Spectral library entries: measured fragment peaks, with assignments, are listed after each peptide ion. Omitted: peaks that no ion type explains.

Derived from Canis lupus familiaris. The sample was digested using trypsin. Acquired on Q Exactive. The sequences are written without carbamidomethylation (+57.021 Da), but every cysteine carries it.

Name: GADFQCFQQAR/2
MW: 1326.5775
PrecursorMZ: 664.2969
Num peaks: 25
120.081 45 imm F
129.066 21 b2
175.119 17 y1
235.108 23 int(DF-CO)
244.093 48 b3
246.155 19 y2
263.103 5 int(DF)
276.134 13 int(FQ)
289.095 1 int(QC)
363.167 18 a4
374.214 21 y3
391.161 11 b4
436.166 6 int(FQC)
484.262 2 y4-H2O
485.249 5 y4-NH3
502.273 29 y4
519.221 2 b5
649.342 36 y5
679.254 2 b6
792.352 7 y6-NH3
809.373 100 y6
920.402 19 y7-NH3
937.431 50 y7
1084.507 12 y8
1199.532 5 y9
Confidence in the match: secure, 99%

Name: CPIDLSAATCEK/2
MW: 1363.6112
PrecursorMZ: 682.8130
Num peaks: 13
129.103 54 y1-H2O
130.087 53 y1-NH3
147.113 100 y1
258.144 53 y2-H2O
276.155 54 y2
371.181 32 b3
486.200 24 b4
537.237 13 y4
679.309 12 y6
766.342 41 y7
879.429 28 y8
994.457 41 y9
1107.556 11 y10
Confidence in the match: secure, 99%

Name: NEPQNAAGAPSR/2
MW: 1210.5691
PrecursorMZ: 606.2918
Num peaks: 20
175.119 8 y1
198.124 8 int(PQ-CO)
216.098 47 a2
226.082 13 b2-H2O
226.118 76 int(PQ)
244.093 13 b2
340.163 17 int(PQN)
341.147 10 b3
342.179 9 y3-NH3
359.204 51 y3
411.200 12 int(PQNA)
427.215 11 y9-H2O++
476.240 43 y10-NH3++
484.750 100 y10++
487.262 57 y5
558.301 92 y6
629.340 52 y7
743.381 100 y8
871.438 15 y9
968.491 99 y10
Confidence in the match: secure, 99%

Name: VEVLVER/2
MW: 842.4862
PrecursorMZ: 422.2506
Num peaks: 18
158.093 1 y1-NH3
175.119 22 y1
185.165 8 int(VL-CO)
201.123 65 a2
213.160 6 int(VL)
229.118 64 b2
287.134 6 y2-NH3
304.161 7 y2
328.188 6 b3
342.202 2 int(EVL)
386.205 4 y3-NH3
403.230 25 y3
499.288 1 y4-NH3
516.314 46 y4
598.356 1 y5-NH3
615.383 100 y5
726.418 5 y6-H2O
744.425 37 y6
Confidence in the match: secure, 99%